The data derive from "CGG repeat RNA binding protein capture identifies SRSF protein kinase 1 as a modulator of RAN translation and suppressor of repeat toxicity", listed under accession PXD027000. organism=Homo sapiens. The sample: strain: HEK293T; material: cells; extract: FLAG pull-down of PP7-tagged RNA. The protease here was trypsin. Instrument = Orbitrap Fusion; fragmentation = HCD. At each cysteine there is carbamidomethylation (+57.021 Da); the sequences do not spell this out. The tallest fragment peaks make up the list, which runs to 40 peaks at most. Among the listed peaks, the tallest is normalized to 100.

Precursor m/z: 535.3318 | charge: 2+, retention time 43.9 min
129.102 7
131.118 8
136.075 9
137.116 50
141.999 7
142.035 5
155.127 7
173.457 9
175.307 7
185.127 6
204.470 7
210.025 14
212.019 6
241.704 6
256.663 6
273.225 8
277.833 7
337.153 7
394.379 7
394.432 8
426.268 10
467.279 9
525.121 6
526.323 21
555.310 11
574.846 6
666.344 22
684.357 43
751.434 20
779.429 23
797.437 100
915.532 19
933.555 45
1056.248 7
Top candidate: K[+8.0142]K[+8.0142]IEELQR[+10.0083]
ID confidence: 0.99
Also possible: none in contention
Modifications: a heavy SILAC label on K1, a heavy SILAC label on K2 and a heavy SILAC label on R8
Matched intensity: 59%
Cleavages seen: 6 of 7
Protein match: Pre-mRNA-splicing factor CWC25 homolog (CWC25, Q9NXE8)
Organism: Homo sapiens
Precursor neutral mass: 1068.649 Da
Residues whose order the peaks leave open: L6-Q7
Labelled peaks:
129.102 7 n/a
131.118 8 n/a
136.075 9 n/a
137.116 50 n/a
141.999 7 n/a
142.035 5 n/a
155.127 7 n/a
173.457 9 n/a
175.307 7 n/a
185.127 6 y1
204.470 7 n/a
210.025 14 n/a
212.019 6 n/a
241.704 6 n/a
256.663 6 n/a
273.225 8 b2
277.833 7 n/a
337.153 7 n/a
394.379 7 n/a
394.432 8 n/a
426.268 10 y3
467.279 9 y7++
525.121 6 n/a
526.323 21 precursor-H2O++
555.310 11 y4
574.846 6 n/a
666.344 22 y5-H2O
684.357 43 y5
751.434 20 n/a
779.429 23 y6-H2O
797.437 100 y6
915.532 19 y7-H2O
933.555 45 y7
1056.248 7 n/a